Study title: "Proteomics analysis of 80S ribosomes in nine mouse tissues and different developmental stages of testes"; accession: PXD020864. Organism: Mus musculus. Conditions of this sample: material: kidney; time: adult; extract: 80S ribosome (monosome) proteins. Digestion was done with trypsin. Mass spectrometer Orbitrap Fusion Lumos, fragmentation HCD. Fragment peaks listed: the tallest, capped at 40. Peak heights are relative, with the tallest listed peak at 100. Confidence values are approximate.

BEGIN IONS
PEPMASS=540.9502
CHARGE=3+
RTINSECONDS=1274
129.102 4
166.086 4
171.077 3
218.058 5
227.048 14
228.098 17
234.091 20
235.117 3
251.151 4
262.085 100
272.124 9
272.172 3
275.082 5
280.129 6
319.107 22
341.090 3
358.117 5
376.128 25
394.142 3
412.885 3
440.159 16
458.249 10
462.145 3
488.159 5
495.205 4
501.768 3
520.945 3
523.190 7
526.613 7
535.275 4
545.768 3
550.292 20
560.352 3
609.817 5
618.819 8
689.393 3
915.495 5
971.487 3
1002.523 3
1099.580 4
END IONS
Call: [Carbamyl]-DLLHPSPEEEKRK (high)
Formula: C69H113N21O24; Calculated monoisotopic mass: 1619.8267 Da; Mass error: +1.3 ppm; Bonds covered: 7 of 12; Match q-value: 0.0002; From protein: Small ribosomal subunit protein eS27 (Rps27, Q6ZWU9); Organism: Mus musculus; Precursor neutral mass: 1619.829 Da; Residues whose order the peaks leave open: D1-L2, P7-E8, E10-K13
What each peak is: {"y1-18": 129.10, "b2": 272.12, "y10^3+": 412.89, "y7^2+": 458.25, "y8^2+": 501.77, "parent-17^3+": 535.28, "y9^2+": 550.29, "y4": 560.35, "y10-18^2+": 609.82, "y10^2+": 618.82, "y5": 689.39, "y7": 915.50, "y8": 1002.52, "y9": 1099.58}